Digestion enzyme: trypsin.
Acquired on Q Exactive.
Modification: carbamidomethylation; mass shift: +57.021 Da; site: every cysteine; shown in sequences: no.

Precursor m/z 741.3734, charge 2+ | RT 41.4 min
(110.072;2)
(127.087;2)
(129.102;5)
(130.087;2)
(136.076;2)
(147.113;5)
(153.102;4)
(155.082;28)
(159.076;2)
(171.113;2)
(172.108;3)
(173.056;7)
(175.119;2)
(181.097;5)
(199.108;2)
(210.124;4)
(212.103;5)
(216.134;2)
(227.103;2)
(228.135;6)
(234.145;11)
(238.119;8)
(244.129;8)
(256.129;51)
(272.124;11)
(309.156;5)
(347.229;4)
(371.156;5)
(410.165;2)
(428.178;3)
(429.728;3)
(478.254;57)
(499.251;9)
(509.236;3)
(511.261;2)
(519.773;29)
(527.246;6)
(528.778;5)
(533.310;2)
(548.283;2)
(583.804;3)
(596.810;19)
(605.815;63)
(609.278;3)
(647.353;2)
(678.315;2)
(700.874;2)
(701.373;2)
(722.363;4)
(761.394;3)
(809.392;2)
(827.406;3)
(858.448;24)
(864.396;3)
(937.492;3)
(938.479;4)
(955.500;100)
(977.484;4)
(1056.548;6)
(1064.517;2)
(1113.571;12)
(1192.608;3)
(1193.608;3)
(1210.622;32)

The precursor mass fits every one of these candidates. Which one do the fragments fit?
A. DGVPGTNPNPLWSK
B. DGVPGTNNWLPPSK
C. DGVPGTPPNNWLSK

Answer: C
A count of matched b and y ions gives 13 for A, 12 for B and 18 for C.

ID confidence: confident
Assignments: 127.087: internal PG-CO, 129.102: y_1-H2O+, 130.087: y_1-NH3+, 147.113: y_1+, 155.082: internal PG, 159.076: internal GT, 171.113: internal TP-CO, 173.056: b_2+, 181.097: internal TP-H2O, 199.108: internal TP, 212.103: internal PN, 216.134: y_2-H2O+, 234.145: y_2+, 238.119: internal PGT-H2O, 244.129: a_3+, 256.129: internal PGT, 272.124: b_3+, 309.156: internal PPN, 347.229: y_3+, 429.728: y_7++, 478.254: y_8++, 499.251: a_6+, 509.236: b_6-H2O+, 519.773: y_9-H2O++, 527.246: b_6+, 528.778: y_9++, 533.310: y_4+, 548.283: y_10-H2O++, 596.810: y_11-H2O++, 605.815: y_11++, 609.278: internal PPNNW, 647.353: y_5+, 722.363: internal PPNNWL, 761.394: y_6+, 858.448: y_7+, 937.492: y_8-H2O+, 938.479: y_8-NH3+, 955.500: y_8+, 1056.548: y_9+, 1113.571: y_10+, 1192.608: y_11-H2O+, 1193.608: y_11-H2O+ M+1, 1210.622: y_11+